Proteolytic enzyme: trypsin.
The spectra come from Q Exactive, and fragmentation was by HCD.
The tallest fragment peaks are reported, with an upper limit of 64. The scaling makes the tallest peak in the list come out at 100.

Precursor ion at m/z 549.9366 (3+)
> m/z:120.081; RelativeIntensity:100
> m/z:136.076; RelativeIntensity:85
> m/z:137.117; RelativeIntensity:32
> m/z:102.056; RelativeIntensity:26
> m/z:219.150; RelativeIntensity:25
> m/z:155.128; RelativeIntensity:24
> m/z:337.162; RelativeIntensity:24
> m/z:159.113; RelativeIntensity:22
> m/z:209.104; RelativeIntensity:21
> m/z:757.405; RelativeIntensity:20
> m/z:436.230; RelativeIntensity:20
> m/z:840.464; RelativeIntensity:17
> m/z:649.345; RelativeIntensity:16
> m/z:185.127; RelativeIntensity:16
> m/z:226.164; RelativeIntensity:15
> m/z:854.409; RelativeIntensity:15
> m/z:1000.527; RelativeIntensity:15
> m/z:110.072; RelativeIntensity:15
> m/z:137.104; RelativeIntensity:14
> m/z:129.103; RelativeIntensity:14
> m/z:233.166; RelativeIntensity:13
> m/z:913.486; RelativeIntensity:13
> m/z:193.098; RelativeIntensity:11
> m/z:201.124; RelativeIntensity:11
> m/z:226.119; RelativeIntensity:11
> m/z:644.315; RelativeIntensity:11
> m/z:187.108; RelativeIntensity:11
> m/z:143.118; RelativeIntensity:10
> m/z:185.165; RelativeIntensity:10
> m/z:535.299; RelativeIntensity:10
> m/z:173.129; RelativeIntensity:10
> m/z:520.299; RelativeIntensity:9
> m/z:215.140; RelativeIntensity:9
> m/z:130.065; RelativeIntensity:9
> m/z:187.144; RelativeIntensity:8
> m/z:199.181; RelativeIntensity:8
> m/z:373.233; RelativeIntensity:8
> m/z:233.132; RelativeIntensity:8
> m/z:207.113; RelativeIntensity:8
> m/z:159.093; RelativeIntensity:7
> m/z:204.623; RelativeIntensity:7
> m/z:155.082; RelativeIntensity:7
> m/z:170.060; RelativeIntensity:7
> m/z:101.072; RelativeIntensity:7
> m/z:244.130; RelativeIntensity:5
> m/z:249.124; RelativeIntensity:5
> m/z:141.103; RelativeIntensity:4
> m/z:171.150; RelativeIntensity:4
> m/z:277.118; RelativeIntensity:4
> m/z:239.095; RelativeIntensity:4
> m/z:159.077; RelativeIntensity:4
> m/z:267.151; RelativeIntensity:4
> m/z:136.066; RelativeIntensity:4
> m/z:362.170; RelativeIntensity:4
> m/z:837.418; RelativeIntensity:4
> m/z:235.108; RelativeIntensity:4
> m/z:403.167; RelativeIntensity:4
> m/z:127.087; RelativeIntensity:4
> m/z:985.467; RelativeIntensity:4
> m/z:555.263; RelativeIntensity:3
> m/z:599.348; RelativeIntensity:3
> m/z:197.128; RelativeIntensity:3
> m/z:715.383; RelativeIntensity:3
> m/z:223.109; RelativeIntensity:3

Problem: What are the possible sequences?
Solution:
#1 AHQVVEDGYEFFAK[+8.0142] [0.99]

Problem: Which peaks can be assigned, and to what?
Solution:
155.128  y1 +K[+8.0142]
226.164  y2 +A
373.233  y3 +F
520.299  y4 +F
649.345  y5 +E
209.104  b2 +AH
337.162  b3 +Q
436.230  b4 +V
535.299  b5 +V
137.117  y1-H2O
249.124  internal EF-CO
277.118  internal EF
101.072  immonium Q
102.056  immonium E
110.072  immonium H
120.081  immonium F
136.076  immonium Y

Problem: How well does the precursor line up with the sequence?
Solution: m/z calculated: 549.9346. Resulting error: +3.6 ppm.

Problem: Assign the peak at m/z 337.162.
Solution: The peak at m/z 337.162 is b3: the first 3 residues (AHQ), charge 1+.